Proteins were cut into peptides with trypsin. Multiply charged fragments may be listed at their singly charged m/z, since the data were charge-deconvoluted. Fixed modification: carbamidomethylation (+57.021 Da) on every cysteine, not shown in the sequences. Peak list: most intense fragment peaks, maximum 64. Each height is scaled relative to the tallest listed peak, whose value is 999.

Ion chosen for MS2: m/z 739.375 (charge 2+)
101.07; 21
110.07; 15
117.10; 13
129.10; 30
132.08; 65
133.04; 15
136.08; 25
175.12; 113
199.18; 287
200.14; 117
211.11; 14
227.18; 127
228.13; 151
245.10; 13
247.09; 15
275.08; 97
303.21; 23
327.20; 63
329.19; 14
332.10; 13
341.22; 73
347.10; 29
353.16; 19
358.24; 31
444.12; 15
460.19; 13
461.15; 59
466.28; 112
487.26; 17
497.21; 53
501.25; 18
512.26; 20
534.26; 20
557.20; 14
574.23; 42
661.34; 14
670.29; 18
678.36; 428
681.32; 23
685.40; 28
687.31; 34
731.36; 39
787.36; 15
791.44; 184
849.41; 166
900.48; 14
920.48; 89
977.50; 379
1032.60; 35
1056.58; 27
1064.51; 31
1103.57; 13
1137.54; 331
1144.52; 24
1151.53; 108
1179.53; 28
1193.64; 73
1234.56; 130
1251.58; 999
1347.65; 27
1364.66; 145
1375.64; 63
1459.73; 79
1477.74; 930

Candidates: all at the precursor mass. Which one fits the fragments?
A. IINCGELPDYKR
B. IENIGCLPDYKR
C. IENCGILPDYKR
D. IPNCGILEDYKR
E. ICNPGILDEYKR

The answer is A, IINCGELPDYKR. A count of matched b and y ions gives 14 for A, 7 for B, 8 for C, 4 for D and 4 for E.

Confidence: 99%
Explained peaks: y1 = 175.12 | y2 = 303.21 | y3 = 466.28 | y5 = 678.36 | y6 = 791.44 | y7 = 920.48 | y8 = 977.50 | y9 = 1137.54 | y10 = 1251.58 | y11 = 1364.66 | b2 = 227.18 | b3 = 341.22 | b4 = 501.25 | b6 = 687.31 | y5-NH3 = 661.34 | y10-NH3 = 1234.56 | y11-NH3 = 1347.65 | b6-NH3 = 670.29 | a2 = 199.18 | p = 1477.74 | internal IN-CO = 200.14 | internal IN = 228.13 | internal NC-CO = 247.09 | internal NC = 275.08 | internal NCG = 332.10 | internal CGE = 347.10 | internal CGEL = 460.19 | internal NCGE = 461.15 | C(cam) immonium = 133.04 | Y immonium = 136.08